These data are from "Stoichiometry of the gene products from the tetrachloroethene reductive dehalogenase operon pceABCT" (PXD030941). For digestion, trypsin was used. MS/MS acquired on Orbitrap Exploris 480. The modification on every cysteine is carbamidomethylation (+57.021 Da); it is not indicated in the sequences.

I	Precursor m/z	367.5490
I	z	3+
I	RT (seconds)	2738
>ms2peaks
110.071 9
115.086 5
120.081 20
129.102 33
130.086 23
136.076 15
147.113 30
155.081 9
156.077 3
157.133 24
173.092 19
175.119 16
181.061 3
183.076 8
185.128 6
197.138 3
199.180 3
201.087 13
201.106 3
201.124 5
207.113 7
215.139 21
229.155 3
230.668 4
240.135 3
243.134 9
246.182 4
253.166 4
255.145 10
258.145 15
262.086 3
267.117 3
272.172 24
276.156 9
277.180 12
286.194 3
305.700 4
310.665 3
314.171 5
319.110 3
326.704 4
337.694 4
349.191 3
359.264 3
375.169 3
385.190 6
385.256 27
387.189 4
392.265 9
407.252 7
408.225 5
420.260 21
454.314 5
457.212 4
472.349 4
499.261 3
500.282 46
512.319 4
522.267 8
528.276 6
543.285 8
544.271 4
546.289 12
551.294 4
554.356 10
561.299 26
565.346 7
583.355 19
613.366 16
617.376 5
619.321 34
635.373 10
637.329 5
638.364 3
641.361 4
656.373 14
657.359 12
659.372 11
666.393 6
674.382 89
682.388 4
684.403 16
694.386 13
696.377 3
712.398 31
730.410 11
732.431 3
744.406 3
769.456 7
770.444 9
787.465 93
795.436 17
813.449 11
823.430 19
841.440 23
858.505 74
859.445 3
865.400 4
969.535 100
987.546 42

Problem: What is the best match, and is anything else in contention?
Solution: IEALLREEK
Match confidence: 99%
Competing matches: none

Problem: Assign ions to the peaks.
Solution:
- 147.113: y1
- 276.156: y2
- 561.299: y4
- 674.382: y5
- 337.694: y5^2
- 787.465: y6
- 858.505: y7
- 987.546: y8
- 243.134: b2
- 314.171: b3
- 129.102: y1-H2O
- 130.086: y1-NH3
- 258.145: y2-H2O
- 387.189: y3-H2O
- 543.285: y4-H2O
- 544.271: y4-NH3
- 656.373: y5-H2O
- 657.359: y5-NH3
- 769.456: y6-H2O
- 770.444: y6-NH3
- 969.535: y8-H2O
- 215.139: a2
- 157.133: internal AL-CO
- 173.092: internal EA-CO
- 183.076: internal EA-H2O
- 185.128: internal AL
- 201.087: internal EA
- 454.314: internal ALLR
- 512.319: internal LLRE
- 528.276: internal LREE
Apparently also in the isolation window: KKPMIDLPR, charge 3, m/z 366.56; its peaks: y1 175.119, y2 272.172, y3 385.256, y4 500.282, y5 613.366, y6 744.406